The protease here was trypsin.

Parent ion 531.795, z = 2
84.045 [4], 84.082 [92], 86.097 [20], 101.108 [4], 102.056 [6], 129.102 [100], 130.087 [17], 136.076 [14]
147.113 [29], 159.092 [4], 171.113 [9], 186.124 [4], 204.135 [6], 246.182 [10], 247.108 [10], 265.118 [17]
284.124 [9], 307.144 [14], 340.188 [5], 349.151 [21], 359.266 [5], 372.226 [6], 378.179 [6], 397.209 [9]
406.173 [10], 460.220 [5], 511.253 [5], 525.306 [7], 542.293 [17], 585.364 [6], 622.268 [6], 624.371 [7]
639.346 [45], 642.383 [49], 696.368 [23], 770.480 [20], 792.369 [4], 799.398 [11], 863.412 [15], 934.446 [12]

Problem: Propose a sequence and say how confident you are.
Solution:
1) EYKGPEIVK: near certain, 99%

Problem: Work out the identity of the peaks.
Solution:
  129.102 y1-H2O
  84.082 immonium K-NH3
  642.383 y6
  147.113 y1
  770.480 y7
  86.097 immonium L/I
  130.087 y1-NH3
  265.118 a2
  136.076 immonium Y
  799.398 b7-H2O
  246.182 y2
  284.124 int. GPE
  397.209 int. GPEI
  624.371 y6-H2O
  585.364 y5
  102.056 a1
  340.188 int. PEI
  460.220 b4-H2O
  359.266 y3
  84.045 immonium E-H2O
  101.108 immonium K